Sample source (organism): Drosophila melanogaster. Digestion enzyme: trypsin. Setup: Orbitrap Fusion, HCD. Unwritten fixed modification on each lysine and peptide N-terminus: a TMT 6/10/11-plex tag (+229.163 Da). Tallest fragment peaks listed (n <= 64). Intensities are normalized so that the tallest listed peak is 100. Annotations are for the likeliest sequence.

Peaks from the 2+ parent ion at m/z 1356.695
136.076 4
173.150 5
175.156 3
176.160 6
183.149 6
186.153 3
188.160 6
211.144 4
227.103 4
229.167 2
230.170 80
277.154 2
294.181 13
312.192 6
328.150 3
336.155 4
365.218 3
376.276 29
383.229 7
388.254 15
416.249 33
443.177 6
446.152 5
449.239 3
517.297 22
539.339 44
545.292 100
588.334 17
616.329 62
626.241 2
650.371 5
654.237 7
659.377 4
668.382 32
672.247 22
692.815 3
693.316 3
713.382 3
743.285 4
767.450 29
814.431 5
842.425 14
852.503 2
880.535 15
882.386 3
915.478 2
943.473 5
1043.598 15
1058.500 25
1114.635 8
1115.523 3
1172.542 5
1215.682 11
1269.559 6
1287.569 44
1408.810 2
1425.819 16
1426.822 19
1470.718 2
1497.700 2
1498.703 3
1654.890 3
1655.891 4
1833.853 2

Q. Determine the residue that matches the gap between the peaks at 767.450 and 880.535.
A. Here the gap is 113.085, a match for leucine or isoleucine (L/I) with its residue mass of 113.084.

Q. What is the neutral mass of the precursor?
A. 2711.375 Da, where the mass equals 2 times (m/z − 1.00728).

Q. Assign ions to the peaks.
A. 136.08 = Imm-Y, 183.15 = internal PI-CO, 211.14 = internal PI, 227.10 = internal PE, 230.17 = intact tag, 277.15 = internal YI, 294.18 = internal PIT-H2O, 312.19 = internal PIT, 328.15 = internal PET, 336.16 = internal TAY, 376.28 = y1, 383.23 = internal PITA, 388.25 = a1, 416.25 = b1, 443.18 = internal PETD, 449.24 = internal ITAY, 517.30 = a2, 539.34 = y2, 545.29 = b2, 588.33 = a3, 616.33 = b3, 650.37 = y3-H2O, 659.38 = internal PITAYI, 668.38 = y3, 713.38 = b4, 767.45 = y4, 814.43 = a5, 842.43 = b5, 880.54 = y5, 915.48 = a6, 943.47 = b6, 1043.60 = y6, 1058.50 = b7, 1114.64 = y7, 1115.52 = b8, 1172.54 = b9, 1215.68 = y8, 1269.56 = b10-H2O, 1287.57 = b10, 1425.82 = y10, 1426.82 = y10 isotope, 1497.70 = b12, 1498.70 = b12 isotope, 1654.89 = y13, 1655.89 = y13 isotope

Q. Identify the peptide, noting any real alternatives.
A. WEAPETDGGDPITAYIVEYK - 99%

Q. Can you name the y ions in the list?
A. y1, y2, y3, y4, y5, y6, y7, y8, y10 and y13.

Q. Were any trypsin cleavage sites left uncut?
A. None.